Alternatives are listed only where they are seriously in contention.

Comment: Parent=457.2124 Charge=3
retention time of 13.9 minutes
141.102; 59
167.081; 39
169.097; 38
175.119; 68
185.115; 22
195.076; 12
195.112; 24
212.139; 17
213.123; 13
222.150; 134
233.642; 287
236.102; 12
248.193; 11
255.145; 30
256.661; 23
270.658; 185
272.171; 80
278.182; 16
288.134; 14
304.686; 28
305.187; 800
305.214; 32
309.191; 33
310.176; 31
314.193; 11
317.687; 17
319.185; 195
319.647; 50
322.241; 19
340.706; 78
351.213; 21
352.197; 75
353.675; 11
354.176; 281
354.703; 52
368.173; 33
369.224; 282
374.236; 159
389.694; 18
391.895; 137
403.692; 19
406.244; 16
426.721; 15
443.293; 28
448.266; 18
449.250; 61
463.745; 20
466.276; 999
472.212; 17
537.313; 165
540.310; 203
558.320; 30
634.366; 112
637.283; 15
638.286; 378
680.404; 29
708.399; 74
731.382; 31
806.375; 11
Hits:
  [+304.2071]-S[+79.9663]PS[+79.9663]PAPPPR (prob. 0.99)
Cleavages seen: 7 of 8 | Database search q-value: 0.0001 | Species: Homo sapiens
Fragment assignments:
175.119 → y1+
272.171 → y2+
369.224 → y3+
185.115 → y3++
466.276 → y4+
233.642 → y4++
537.313 → y5+
634.366 → y6+
317.687 → y6++
472.212 → b1+
255.145 → y2-NH3+
351.213 → y3-H2O+
352.197 → y3-NH3+
448.266 → y4-H2O+
449.250 → y4-NH3+
638.286 → b3-H3PO4+
806.375 → b5-H3PO4+
141.102 → int. PA-CO
169.097 → int. PA
195.112 → int. PP
305.214 → cleaved tag

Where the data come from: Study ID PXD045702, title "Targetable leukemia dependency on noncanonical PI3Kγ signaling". Biological source: Homo sapiens. Digested with trypsin. Spectra were recorded on Orbitrap Fusion Lumos using HCD fragmentation.